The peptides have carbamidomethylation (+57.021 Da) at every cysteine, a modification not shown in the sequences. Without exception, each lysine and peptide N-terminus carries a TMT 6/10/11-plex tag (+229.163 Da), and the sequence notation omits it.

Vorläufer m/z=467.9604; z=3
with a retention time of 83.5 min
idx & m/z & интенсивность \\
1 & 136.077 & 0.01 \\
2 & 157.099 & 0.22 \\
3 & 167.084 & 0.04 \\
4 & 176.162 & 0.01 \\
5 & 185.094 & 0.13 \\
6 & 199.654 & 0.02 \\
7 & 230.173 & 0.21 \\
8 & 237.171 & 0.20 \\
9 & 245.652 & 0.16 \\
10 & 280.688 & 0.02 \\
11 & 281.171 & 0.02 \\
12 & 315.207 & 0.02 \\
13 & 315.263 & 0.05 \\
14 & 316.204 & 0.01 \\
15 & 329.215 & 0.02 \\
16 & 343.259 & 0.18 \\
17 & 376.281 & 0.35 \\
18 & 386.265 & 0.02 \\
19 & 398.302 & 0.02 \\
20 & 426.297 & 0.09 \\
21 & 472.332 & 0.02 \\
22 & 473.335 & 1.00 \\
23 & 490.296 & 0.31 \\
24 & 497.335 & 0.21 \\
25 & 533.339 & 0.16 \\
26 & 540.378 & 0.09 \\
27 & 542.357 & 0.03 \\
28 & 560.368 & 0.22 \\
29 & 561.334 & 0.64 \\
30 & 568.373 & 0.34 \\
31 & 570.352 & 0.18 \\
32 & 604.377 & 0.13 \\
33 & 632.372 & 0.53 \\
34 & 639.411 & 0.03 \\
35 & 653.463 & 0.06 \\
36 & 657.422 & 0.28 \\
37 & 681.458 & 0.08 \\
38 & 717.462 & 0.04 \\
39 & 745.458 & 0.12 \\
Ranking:
1) LM[+15.9949]AALPSPK	almost certain
Chemical formula: C58[13C]8H114N12[15N]2O16S; Calculated mass: 1400.8467 Da; Share of listed intensity explained: 90%; Taxon: Desulfitobacterium hafniense; Neutral mass: 1400.859 Da; Order taken from the database: none
Fragment ions: y1 = 376.28, y2 = 473.34, y2^2 = 237.17, y3 = 560.37, y3^2 = 280.69, y4 = 657.42, y4^2 = 329.22, b1 = 343.26, b2 = 490.30, b3 = 561.33, b4 = 632.37, b5 = 745.46, y3-18 = 542.36, y4-18 = 639.41, b2-64 = 426.30, b3-64 = 497.34, b4-64 = 568.37, b5-64 = 681.46, a1 = 315.26, a3 = 533.34, a4 = 604.38, a5 = 717.46, int(PS-28) = 157.10, int(PS-18) = 167.08, int(PS) = 185.09, tag ion = 230.17

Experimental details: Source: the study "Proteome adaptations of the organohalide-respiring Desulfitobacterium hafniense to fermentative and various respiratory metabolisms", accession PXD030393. Biological source: Desulfitobacterium hafniense DCB-2. The sample: strain: DCB-2; material: cells; extract: OFF-Gel peptide fraction; fraction: 12. Enzymatic digestion was performed using trypsin. MS2 spectra: HCD, acquired on Orbitrap Fusion Lumos.